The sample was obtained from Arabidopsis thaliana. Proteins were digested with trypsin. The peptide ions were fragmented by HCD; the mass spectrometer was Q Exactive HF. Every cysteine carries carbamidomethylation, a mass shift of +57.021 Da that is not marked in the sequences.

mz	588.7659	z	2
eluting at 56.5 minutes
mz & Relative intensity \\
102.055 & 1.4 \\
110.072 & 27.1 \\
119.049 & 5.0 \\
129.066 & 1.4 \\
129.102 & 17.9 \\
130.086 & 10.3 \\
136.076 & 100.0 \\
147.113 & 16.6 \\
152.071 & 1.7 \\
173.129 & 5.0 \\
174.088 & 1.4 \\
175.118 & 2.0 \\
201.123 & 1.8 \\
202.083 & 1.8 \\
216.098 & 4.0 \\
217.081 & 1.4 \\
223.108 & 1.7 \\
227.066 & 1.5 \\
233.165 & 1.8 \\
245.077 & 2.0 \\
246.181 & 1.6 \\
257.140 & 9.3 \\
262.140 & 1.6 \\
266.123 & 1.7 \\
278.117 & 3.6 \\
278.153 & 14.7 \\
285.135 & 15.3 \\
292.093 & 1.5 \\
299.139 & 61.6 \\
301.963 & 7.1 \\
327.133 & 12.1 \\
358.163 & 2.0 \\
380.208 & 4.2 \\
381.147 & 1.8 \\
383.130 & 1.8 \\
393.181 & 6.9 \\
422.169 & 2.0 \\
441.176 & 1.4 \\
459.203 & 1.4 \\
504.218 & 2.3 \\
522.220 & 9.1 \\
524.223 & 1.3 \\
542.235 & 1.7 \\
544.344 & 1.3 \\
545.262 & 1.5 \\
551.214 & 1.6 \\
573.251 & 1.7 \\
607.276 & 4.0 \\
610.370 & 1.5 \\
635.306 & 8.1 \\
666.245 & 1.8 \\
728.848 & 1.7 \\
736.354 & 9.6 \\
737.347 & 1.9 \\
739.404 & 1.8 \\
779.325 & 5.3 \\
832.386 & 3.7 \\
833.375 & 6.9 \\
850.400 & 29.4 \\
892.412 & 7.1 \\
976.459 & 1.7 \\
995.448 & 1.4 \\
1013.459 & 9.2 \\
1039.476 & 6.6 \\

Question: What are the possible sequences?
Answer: YYNTIEDMK
Confidence in the match: high, 99%

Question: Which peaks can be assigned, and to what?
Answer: [(102.055, "E immonium"), (129.102, "y1-H2O"), (130.086, "y1-NH3"), (136.076, "Y immonium"), (147.113, "y1"), (216.098, "int. NT"), (217.081, "int. ED-CO"), (227.066, "int. ED-H2O"), (245.077, "int. ED"), (278.153, "y2"), (299.139, "a2"), (327.133, "b2"), (358.163, "int. IED"), (393.181, "y3"), (441.176, "b3"), (522.220, "y4"), (635.306, "y5"), (736.354, "y6"), (832.386, "y7-H2O"), (833.375, "y7-NH3"), (850.400, "y7"), (995.448, "y8-H2O"), (1013.459, "y8")]
Probable co-eluting peptide: HFILDECDK (2+, m/z 588.77): y2 262.140, b2 285.135, y3 422.169, y4 551.214, y6 779.325, y7 892.412, y8 1039.476